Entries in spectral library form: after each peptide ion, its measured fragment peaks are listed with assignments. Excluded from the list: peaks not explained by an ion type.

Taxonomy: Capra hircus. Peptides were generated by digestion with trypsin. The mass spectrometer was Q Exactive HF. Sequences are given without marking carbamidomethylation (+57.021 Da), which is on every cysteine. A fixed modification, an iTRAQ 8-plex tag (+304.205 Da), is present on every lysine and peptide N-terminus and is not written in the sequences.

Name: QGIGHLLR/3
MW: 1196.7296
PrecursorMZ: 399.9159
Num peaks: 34
101.071 31 Imm-Q
110.071 100 Imm-H
112.087 4 Imm-R-NH3
143.118 12 GI-CO internal
158.093 10 y1-NH3
167.093 26 GH-CO internal
171.113 2 GI internal
175.119 56 y1
195.088 58 GH internal
199.181 10 LL-CO internal
223.156 10 HL-CO internal
227.176 8 LL internal
251.151 14 HL internal
269.676 25 y4++
271.176 10 y2-NH3
288.203 24 y2
298.187 11 y5++
308.172 42 IGH internal
365.193 3 GIGH internal
384.260 8 y3-NH3
421.256 7 IGHL internal
433.267 57 b1
462.294 10 a2
473.262 12 b2-NH3
490.289 71 b2
521.321 3 y4-NH3
538.347 21 y4
578.340 7 y5-NH3
595.368 66 y5
603.373 5 b3
643.367 2 b4-NH3
660.393 9 b4
708.451 6 y6
765.472 17 y7
Confidence in the match: secure

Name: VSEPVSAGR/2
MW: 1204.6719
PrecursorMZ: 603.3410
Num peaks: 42
102.055 6 Imm-E
112.087 9 Imm-R-NH3
129.066 2 AG internal
157.109 2 y1-H2O
158.093 14 y1-NH3
159.076 3 SA internal
169.133 14 PV-CO internal
175.119 33 y1
197.128 10 PV internal
215.114 13 y2-NH3
217.082 3 SE internal
232.141 6 y2
266.150 6 PVS-H2O internal
284.161 12 PVS internal
286.151 5 y3-NH3
293.669 3 y6++
303.177 7 y3
314.136 6 SEP internal
373.183 10 y4-NH3
376.283 10 a1
390.210 17 y4
404.277 34 b1
412.220 3 PVSAG internal
413.202 4 SEPV internal
473.301 7 b2-H2O
489.281 6 y5
491.308 9 b2
568.322 5 y6-H2O
569.305 19 y6-NH3
586.331 100 y6
592.357 6 a3
594.335 2 precursor-H2O++
620.351 30 b3
697.360 7 y7-H2O
715.372 11 y7
717.404 4 b4
784.400 6 y8-H2O
788.479 2 a5
802.405 73 y8
816.468 4 b5
885.484 4 b6-H2O
903.495 3 b6
Confidence in the match: secure

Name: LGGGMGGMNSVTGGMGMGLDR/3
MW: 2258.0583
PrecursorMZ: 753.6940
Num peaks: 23
104.053 72 Imm-M
112.087 8 Imm-R-NH3
174.086 8 NS-CO internal
175.119 75 y1
201.125 10 VT internal
202.081 12 NS internal
246.091 22 MN internal
273.119 13 y2-NH3
390.294 9 a1
418.293 50 b1
460.254 14 y4
475.313 17 b2
589.358 51 b4
648.319 49 y6
720.399 31 b5
777.420 23 b6
834.439 100 b7
836.373 25 y8
893.395 57 y9
965.481 32 b8
994.445 94 y10
1079.534 11 b9
1148.553 18 b10-H2O
Confidence in the match: secure